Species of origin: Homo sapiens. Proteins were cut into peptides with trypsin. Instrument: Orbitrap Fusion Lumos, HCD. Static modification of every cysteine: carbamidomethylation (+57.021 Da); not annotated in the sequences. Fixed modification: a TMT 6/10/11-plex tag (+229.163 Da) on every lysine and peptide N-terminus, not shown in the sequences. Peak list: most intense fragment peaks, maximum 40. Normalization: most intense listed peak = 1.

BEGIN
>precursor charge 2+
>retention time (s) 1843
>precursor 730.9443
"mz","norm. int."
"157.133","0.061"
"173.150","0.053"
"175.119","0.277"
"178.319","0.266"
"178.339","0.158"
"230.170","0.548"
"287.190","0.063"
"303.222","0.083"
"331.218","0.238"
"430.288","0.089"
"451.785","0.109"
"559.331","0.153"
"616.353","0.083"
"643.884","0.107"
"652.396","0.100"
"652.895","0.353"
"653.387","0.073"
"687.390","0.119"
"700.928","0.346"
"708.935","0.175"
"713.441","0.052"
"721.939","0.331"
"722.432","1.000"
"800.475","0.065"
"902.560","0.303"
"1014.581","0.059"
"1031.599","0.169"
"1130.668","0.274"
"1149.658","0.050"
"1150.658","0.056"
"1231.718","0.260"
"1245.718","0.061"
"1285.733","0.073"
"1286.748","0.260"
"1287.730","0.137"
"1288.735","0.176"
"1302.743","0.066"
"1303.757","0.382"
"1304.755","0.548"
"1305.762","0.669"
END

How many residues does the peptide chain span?
9 residues in total.

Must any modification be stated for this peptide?
No, nothing to report.

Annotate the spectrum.
y1 = 175.12, tag ion = 230.17, a1 = 303.22, b1 = 331.22, b2 = 430.29, y6++ = 451.79, b3 = 559.33, b4 = 616.35, b8++ = 643.88, b5 = 687.39, prec-H2O++ = 721.94, prec-NH3++ = 722.43, b6 = 800.48, y6 = 902.56, y7-NH3 = 1014.58, y7 = 1031.60, y8 = 1130.67, b8 = 1286.75

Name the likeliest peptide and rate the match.
TVEGALKER [very high, 99%]

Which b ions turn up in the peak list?
b1, b2, b3, b4, b5, b6 and b8.

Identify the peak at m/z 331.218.
The ion at m/z 331.218 is b1, corresponding to the first residue (T), charge 1+.

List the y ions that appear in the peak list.
y1, y6, y7 and y8.

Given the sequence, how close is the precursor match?
Referenced to the computed m/z of 730.9455, the error is -1.6 ppm.